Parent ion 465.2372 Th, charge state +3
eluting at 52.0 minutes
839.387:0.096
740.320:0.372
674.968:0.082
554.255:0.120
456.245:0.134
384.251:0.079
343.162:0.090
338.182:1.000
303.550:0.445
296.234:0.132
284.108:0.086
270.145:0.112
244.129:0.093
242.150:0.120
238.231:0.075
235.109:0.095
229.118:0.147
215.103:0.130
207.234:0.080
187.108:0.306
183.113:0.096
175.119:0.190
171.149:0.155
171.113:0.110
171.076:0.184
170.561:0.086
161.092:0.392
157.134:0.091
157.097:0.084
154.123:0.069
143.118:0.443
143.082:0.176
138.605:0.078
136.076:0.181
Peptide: GAIDVVVGETDYR
How sure: very high
Modified residues: none
Elemental formula: C60H96N16O22
Calculated monoisotopic mass: 1392.6885 Da
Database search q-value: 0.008
Residues the ladder does not order: G1-I3, D4-V5, G8-E9, T10-D11
Assigned peaks:
136.076	Imm-Y
175.119	y1+
242.150	b3+
338.182	y2+
456.245	b5+
554.255	y4+
740.320	y6+
839.387	y7+

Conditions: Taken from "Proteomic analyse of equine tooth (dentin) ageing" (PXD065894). Sample: Equus caballus. The peptides come from proteins digested with trypsin. Instrument: Q Exactive HF.